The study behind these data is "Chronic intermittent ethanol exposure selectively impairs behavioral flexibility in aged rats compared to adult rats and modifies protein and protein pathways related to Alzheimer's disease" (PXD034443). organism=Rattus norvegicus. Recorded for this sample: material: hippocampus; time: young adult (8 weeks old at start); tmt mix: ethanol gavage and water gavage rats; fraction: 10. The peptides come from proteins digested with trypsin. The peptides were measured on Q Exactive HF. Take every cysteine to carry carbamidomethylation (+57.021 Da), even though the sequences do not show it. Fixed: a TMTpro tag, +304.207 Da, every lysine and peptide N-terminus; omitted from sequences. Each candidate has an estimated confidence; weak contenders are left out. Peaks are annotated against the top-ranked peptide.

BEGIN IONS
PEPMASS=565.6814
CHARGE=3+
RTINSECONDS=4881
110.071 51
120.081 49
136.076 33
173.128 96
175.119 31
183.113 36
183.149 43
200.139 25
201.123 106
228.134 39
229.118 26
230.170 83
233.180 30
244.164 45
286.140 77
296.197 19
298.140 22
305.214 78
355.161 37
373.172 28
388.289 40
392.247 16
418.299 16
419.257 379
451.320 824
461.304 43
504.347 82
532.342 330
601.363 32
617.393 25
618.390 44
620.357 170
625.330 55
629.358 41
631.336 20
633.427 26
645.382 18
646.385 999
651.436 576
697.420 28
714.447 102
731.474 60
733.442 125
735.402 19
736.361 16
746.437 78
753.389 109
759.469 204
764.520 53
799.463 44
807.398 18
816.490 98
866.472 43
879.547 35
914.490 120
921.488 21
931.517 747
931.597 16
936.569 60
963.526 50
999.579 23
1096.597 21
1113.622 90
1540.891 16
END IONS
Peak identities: 451.32 (y1) | 651.44 (y3) | 764.52 (y4) | 879.55 (y5) | 936.57 (y6) | 419.26 (b1) | 532.34 (b2) | 646.39 (b3) | 759.47 (b4) | 816.49 (b5) | 931.52 (b6) | 633.43 (y3-H2O) | 629.36 (b3-NH3) | 799.46 (b5-NH3) | 914.49 (b6-NH3) | 1113.62 (b8-H2O) | 504.35 (a2) | 618.39 (a3) | 731.47 (a4) | 173.13 (int(IS-CO)) | 183.11 (int(IS-H2O)) | 200.14 (int(IN-CO)) | 201.12 (int(IS)) | 228.13 (int(IN)) | 229.12 (int(DI)) | 286.14 (int(IGD)) | 373.17 (int(GDIS)) | 305.21 (cleaved tag)
Candidates:
- NINIGDISIK (very strong, 99%)
Modified residues: only the fixed ones; Bonds covered: 8 of 9; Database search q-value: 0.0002; From protein: Adaptor related protein complex 3 subunit sigma 1 (Ap3s1, A0ABK0LFZ5); Residues: 223-232; Taxon: Rattus norvegicus; Observed mass: 1694.022 Da